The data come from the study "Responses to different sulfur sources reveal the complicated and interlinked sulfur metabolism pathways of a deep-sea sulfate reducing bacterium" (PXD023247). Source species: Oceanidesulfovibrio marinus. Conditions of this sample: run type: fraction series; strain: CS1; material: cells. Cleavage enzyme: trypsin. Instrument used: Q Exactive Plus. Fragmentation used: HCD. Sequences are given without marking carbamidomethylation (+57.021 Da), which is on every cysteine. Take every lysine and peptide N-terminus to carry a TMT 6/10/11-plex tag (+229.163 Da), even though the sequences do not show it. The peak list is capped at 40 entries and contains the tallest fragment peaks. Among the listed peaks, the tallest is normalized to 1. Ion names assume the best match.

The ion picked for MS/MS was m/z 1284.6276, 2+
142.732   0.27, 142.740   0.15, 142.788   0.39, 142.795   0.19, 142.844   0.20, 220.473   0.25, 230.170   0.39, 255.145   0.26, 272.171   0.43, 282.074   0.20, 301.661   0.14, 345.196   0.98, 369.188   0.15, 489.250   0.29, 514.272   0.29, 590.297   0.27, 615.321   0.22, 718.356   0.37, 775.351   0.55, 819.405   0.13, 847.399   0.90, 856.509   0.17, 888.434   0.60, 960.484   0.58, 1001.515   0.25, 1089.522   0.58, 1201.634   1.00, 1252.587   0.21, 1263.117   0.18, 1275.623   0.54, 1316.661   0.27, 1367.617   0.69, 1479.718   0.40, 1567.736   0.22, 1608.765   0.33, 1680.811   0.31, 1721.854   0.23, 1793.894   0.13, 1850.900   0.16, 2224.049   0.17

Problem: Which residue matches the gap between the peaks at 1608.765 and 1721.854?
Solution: The spacing comes out at 113.089. That corresponds to leucine or isoleucine (L/I), residue mass 113.084.

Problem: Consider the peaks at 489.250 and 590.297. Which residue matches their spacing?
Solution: A gap of 101.047 fits threonine (T), residue mass 101.048.

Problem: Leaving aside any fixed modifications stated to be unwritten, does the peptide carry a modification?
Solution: No, none.

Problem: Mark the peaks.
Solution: 272.17 = y2+ +PR, 514.27 = y5+ +GAN, 615.32 = y6+ +T, 775.35 = y7+ +C, 888.43 = y8+ +L, 1001.52 = y9+ +I, 1201.63 = y11+ +SL, 1316.66 = y12+ +D, 1479.72 = y13+ +Y, 1608.77 = y14+ +E, 1721.85 = y15+ +I, 1850.90 = y16+ +E, 2224.05 = y20+, 345.20 = b1+ +D, 489.25 = b3+ +GS, 590.30 = b4+ +T, 718.36 = b5+ +Q, 847.40 = b6+ +E, 960.48 = b7+ +I, 1089.52 = b8+ +E, 1252.59 = b9+ +Y, 1367.62 = b10+ +D, 1567.74 = b12+ +SL, 1680.81 = b13+ +I, 1793.89 = b14+ +L, 255.15 = y2-NH3+, 369.19 = y3-NH3+, 819.41 = a6+, 1275.62 = precursor-H2O++, 230.17 = whole tag

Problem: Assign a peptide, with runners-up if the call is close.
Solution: DGSTQEIEYDSLILCTGANPR
Match confidence: 99%

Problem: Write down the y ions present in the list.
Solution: y2, y5, y6, y7, y8, y9, y11, y12, y13, y14, y15, y16 and y20.